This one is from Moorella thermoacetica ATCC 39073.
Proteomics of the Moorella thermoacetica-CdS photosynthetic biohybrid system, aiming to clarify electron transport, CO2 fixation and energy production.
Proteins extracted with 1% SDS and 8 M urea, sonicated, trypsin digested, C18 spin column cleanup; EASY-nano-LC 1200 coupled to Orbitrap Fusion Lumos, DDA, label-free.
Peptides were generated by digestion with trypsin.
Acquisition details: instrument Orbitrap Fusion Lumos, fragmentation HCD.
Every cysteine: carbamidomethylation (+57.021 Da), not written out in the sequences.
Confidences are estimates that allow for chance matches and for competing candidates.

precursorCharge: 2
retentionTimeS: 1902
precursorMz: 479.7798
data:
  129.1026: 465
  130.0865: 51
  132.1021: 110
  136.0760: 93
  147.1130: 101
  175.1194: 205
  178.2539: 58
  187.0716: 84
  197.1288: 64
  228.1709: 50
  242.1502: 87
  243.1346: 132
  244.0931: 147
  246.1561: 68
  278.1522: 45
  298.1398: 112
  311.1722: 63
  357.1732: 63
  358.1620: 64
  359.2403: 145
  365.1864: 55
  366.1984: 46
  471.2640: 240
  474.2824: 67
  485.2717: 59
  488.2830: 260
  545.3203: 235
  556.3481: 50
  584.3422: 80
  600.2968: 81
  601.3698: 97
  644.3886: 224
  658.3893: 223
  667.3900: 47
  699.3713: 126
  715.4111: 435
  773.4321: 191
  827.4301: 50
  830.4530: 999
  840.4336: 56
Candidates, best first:
#1 KGEVAWLR	confident
Mods: none; Calculated mass: 957.5396 Da; Precursor neutral mass: 957.545 Da
Peak identities: 175.1194: y1+, 187.0716: int. GE, 298.1398: b3-NH3+, 471.2640: p-NH3++, 474.2824: y3+, 485.2717: b5+, 545.3203: y4+, 644.3886: y5+, 773.4321: y6+, 830.4530: y7+
Further peaks fit a co-eluting peptide: GGEGGLELAR (2+), giving 244.0931: b3+, 246.1561: y2+, 359.2403: y3+, 488.2830: y4+, 601.3698: y5+, 658.3893: y6+, 715.4111: y7+